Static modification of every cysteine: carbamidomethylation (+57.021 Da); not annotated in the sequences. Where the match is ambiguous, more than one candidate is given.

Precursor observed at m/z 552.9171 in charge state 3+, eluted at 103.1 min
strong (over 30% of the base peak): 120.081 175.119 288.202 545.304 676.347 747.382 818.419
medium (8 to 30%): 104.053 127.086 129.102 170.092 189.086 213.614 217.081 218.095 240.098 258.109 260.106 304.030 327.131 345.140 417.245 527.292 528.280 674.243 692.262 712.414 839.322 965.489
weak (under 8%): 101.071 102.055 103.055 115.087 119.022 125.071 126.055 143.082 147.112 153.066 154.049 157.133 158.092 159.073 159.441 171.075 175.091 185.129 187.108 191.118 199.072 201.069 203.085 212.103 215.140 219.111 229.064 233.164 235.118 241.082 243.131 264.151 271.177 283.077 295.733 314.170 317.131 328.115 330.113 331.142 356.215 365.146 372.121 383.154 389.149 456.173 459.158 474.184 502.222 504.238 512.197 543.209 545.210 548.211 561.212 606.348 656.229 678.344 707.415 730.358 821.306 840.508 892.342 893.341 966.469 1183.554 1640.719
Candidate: SEQESMFAAMQEIR
Confidence in the match: 99%
Molecular formula: C68H109N19O25S2 | Explained intensity: 76% | Backbone bonds with an ion: 12 of 13 | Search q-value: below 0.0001 | From protein: Methyl-accepting chemotaxis protein (HCBAA847_1288, A0AAI8MNK5) | Protein's organism: Helicobacter cinaedi | Precursor neutral mass: 1655.729 Da
Fragment assignments:
* 175.119 = y1
* 288.202 = y2
* 417.245 = y3
* 545.304 = y4
* 676.347 = y5
* 747.382 = y6
* 818.419 = y7
* 965.489 = y8
* 1183.554 = y10
* 217.081 = b2
* 345.140 = b3
* 474.184 = b4
* 561.212 = b5
* 692.262 = b6
* 839.322 = b7
* 158.092 = y1-NH3
* 271.177 = y2-NH3
* 527.292 = y4-H2O
* 528.280 = y4-NH3
* 264.151 = y4-H2O(2+)
* 730.358 = y6-NH3
* 199.072 = b2-H2O
* 327.131 = b3-H2O
* 328.115 = b3-NH3
* 456.173 = b4-H2O
* 543.209 = b5-H2O
* 674.243 = b6-H2O
* 821.306 = b7-H2O
* 892.342 = b8-H2O
* 893.341 = b8-NH3
* 189.086 = a2
* 115.087 = internal-AA-CO
* 143.082 = internal-AA
* 175.091 = internal-AM-CO
* 191.118 = internal-FA-CO
* 203.085 = internal-AM
* 219.111 = internal-FA
* 240.098 = internal-EQ-H2O
* 258.109 = internal-EQ
* 260.106 = internal-MQ
* 331.142 = internal-AMQ
* 389.149 = internal-MQE
* 101.071 = imm. Q
* 102.055 = imm. E
* 104.053 = imm. M
* 120.081 = imm. F

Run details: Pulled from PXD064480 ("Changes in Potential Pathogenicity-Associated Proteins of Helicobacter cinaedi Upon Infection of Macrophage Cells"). The sample under study is from Helicobacter cinaedi CCUG 18818 = ATCC BAA-847. Sample conditions: strain: ATCC BAA-847. The peptides come from proteins digested with trypsin. Instrument for these spectra: Q Exactive HF.